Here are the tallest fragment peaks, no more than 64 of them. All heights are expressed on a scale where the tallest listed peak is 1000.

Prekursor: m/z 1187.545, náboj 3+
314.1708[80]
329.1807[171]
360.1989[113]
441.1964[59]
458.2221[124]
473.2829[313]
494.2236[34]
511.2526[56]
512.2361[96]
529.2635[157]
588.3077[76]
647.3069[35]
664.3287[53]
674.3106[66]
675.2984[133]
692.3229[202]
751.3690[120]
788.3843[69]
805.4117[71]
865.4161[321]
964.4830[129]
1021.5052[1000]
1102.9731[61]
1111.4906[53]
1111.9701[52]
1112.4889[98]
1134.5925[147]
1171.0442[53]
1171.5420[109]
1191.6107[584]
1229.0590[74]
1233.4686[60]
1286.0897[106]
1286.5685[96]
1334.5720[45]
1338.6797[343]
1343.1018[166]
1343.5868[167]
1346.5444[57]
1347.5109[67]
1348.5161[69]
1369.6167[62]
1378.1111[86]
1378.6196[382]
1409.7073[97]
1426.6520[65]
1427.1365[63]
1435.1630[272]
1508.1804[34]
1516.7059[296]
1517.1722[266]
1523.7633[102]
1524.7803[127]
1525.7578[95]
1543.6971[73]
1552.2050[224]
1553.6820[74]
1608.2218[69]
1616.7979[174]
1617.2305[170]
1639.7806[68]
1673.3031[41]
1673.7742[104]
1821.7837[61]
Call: TNLEAYIANNDRDSN[Deamidated]ETDNAFGIGVNYDLGGAR [tentative, 55%]; alternatively TNLEAYIANN[Deamidated]DRDSNETDNAFGIGVNYDLGGAR [speculative, 25%]; alternatively TNLEAYIAN[Deamidated]NDRDSNETDNAFGIGVNYDLGGAR [speculative, 10%]
From protein: Outer membrane porin (Pden_2763, A1B5Q3)
Peak identities (top candidate): 360.1989 -> y4 | 473.2829 -> y5 +L | 588.3077 -> y6 +D | 751.3690 -> y7 +Y | 865.4161 -> y8 +N | 964.4830 -> y9 +V | 1021.5052 -> y10 +G | 511.2526 -> y10++ | 1134.5925 -> y11 +I | 1191.6107 -> y12 +G | 1338.6797 -> y13 +F | 1409.7073 -> y14 +A | 1523.7633 -> y15 +N | 1171.5420 -> y22++ | 1229.0590 -> y23++ +D | 1286.0897 -> y24++ +N | 1343.1018 -> y25++ +N | 1378.6196 -> y26++ +A | 1435.1630 -> y27++ +I | 1516.7059 -> y28++ +Y | 1552.2050 -> y29++ +A | 329.1807 -> b3 +TNL | 458.2221 -> b4 +E | 529.2635 -> b5 +A | 692.3229 -> b6 +Y | 805.4117 -> b7 +I | 1821.7837 -> b16 | 1111.9701 -> b20++ | 1334.5720 -> y25-NH3++ | 1369.6167 -> y26-H2O++ | 1426.6520 -> y27-NH3++ | 1508.1804 -> y28-NH3++ | 1543.6971 -> y29-NH3++ | 1608.2218 -> y30-NH3++ | 441.1964 -> b4-NH3 | 512.2361 -> b5-NH3 | 674.3106 -> b6-H2O | 675.2984 -> b6-NH3 | 788.3843 -> b7-NH3 | 1102.9731 -> b20-H2O++ | 664.3287 -> a6 | 314.1708 -> internal LEA

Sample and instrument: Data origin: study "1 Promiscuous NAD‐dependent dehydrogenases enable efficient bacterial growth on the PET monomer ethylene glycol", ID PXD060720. Derived from Paracoccus denitrificans SD1. Sample conditions: material: cells. Protease: trypsin. How were the spectra acquired? On Orbitrap Exploris 480, using HCD.